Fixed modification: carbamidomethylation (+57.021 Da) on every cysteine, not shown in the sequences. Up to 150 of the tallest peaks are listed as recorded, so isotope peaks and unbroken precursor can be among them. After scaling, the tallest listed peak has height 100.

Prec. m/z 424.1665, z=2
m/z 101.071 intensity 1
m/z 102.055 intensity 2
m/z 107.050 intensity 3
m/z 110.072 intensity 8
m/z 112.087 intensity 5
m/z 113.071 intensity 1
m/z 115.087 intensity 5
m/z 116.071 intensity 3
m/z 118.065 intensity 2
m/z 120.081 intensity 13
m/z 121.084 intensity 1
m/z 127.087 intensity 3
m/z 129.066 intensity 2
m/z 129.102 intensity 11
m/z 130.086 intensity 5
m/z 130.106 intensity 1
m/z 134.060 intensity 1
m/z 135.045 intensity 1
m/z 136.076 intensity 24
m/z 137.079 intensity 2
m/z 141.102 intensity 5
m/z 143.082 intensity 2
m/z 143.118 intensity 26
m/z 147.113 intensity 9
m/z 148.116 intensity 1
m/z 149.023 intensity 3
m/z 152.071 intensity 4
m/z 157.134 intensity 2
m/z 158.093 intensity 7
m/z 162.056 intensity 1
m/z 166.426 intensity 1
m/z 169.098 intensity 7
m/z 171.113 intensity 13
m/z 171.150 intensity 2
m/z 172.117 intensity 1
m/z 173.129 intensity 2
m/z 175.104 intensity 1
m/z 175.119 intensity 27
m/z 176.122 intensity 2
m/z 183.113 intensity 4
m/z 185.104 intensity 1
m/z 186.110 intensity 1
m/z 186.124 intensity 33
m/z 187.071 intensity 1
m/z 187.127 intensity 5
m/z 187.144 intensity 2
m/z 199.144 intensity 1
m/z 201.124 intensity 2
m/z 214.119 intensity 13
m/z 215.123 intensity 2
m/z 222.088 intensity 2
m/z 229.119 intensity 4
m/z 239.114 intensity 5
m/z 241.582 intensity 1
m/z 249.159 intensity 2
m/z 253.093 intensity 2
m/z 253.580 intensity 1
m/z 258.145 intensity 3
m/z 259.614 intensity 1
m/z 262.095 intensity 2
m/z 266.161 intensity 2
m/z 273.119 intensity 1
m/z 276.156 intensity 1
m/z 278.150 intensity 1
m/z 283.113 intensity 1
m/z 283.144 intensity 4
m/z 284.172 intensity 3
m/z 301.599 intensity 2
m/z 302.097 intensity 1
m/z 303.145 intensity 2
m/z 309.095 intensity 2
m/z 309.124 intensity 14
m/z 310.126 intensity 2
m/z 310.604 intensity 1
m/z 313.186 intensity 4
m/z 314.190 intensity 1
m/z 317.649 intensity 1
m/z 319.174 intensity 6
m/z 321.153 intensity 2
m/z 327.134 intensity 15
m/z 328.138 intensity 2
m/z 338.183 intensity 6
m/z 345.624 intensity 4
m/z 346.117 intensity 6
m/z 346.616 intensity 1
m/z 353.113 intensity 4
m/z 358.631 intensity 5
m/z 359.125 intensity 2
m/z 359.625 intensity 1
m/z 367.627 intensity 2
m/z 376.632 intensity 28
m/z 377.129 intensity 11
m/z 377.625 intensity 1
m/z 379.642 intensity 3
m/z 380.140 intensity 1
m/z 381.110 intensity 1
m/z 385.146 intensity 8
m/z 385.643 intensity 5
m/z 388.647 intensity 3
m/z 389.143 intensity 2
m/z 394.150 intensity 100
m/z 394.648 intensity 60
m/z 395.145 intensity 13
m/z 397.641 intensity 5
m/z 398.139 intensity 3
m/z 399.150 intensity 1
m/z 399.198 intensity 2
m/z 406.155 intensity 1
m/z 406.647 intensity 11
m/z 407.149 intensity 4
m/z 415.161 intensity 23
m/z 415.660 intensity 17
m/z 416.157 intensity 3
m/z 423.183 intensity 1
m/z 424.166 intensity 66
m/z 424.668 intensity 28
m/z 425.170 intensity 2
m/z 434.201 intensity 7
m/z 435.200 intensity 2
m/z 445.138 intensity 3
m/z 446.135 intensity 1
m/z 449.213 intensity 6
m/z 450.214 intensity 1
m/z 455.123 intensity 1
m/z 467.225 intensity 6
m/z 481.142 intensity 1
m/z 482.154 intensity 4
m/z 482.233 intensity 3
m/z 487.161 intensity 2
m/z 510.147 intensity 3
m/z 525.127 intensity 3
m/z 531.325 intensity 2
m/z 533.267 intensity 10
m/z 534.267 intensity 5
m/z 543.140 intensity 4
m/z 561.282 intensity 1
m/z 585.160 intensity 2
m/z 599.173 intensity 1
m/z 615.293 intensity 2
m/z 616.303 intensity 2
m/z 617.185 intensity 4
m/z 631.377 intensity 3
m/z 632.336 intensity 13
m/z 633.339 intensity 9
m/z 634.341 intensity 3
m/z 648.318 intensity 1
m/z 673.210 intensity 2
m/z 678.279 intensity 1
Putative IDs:
- AVGDEYR + a calcium ion in place of two protons (+37.947 Da) (site open), probable
Fragment assignments:
102.055	imm E
112.087	imm R-NH3
136.076	imm Y
137.079	imm Y iso1
143.118	a2+
158.093	y1-NH3+
171.113	b2+
172.117	b2+ iso1
175.119	y1+
176.122	y1+ iso1
301.599	y4-H2O++
310.604	y4++
321.153	y2-NH3+
338.183	y2+
353.113	a4+
379.642	y6-H2O++
380.140	y6-H2O++ iso1
381.110	b4+
388.647	y6++
415.161	parent-H2O++
415.660	parent-H2O++ iso1
424.166	parent++
424.668	parent++ iso1
425.170	parent++ iso2
449.213	y3-H2O+
450.214	y3-H2O+ iso1
467.225	y3+
482.154	a5+
510.147	b5+
673.210	b6+

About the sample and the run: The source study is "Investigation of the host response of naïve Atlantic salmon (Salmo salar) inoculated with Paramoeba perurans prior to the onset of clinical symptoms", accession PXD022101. This one is from Salmo salar. Sample details: material: blood serum. Digested with trypsin. Measured on Q Exactive (HCD).